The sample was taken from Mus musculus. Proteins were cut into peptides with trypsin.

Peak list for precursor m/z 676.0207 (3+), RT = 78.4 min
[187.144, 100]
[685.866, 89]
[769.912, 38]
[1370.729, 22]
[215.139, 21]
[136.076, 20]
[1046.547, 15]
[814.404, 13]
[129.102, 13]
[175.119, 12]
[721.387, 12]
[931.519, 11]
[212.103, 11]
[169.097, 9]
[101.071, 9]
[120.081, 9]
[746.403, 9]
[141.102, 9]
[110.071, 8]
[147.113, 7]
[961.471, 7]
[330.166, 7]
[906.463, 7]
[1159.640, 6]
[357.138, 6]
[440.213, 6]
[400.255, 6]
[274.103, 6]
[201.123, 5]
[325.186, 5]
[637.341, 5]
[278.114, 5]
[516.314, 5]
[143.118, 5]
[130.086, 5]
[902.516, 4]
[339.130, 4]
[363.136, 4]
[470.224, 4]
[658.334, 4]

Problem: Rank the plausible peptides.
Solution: TLDGTPAPNIDK[+57.0215]TELVER
Certainty: 90%

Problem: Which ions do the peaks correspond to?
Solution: 175.119 [y1], 516.314 [y4], 746.403 [y6], 931.519 [y7], 1046.547 [y8], 1159.640 [y9], 637.341 [y10(2+)], 1370.729 [y11], 685.866 [y11(2+)], 721.387 [y12(2+)], 769.912 [y13(2+)], 906.463 [y16(2+)], 215.139 [b2], 330.166 [b3], 470.224 [b5-H2O], 187.144 [a2], 141.102 [int PA-CO], 169.097 [int PA], 212.103 [int PN], 274.103 [int DGT], 325.186 [int PNI], 440.213 [int PNID]

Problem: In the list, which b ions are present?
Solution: b2 and b3.

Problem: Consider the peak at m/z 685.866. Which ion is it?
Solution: That's y11(2+) at m/z 685.866, in other words the last 11 residues (PNIDKTELVER), charge 2+.

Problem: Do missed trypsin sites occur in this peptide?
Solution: It has none.

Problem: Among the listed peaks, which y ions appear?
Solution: y1, y4, y6, y7, y8, y9, y10, y11, y12, y13 and y16.